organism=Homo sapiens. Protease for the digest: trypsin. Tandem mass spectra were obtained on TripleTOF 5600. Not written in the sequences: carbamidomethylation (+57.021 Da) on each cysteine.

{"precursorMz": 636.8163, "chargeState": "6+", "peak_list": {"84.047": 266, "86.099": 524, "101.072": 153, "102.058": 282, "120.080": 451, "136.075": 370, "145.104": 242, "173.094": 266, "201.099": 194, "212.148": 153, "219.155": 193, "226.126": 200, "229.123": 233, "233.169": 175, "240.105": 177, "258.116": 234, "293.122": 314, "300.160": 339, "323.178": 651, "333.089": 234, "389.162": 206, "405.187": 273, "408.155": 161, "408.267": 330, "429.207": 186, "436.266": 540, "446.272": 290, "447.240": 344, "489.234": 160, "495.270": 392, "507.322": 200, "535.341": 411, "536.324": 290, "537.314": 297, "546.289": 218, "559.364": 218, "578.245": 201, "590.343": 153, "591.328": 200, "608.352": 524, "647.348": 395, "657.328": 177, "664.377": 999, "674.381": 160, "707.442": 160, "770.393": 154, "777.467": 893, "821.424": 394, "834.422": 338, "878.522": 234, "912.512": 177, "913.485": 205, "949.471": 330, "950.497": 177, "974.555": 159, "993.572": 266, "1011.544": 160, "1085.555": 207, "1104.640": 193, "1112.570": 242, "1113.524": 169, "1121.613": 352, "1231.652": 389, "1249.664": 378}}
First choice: ATPPQIVNGDQYCGDYELFVEAVEQNTLQEFLK
Confidence: about even, 60%
Neutral mass: 3814.854 Da
Labelled peaks: [(86.10, "imm(L/I)"), (101.07, "imm(Q)"), (120.08, "imm(F)"), (136.08, "imm(Y)"), (173.09, "b2"), (333.09, "CGD internal"), (608.35, "b6"), (647.35, "y5-NH3"), (664.38, "y5"), (1231.65, "y10-H2O"), (1249.66, "y10")]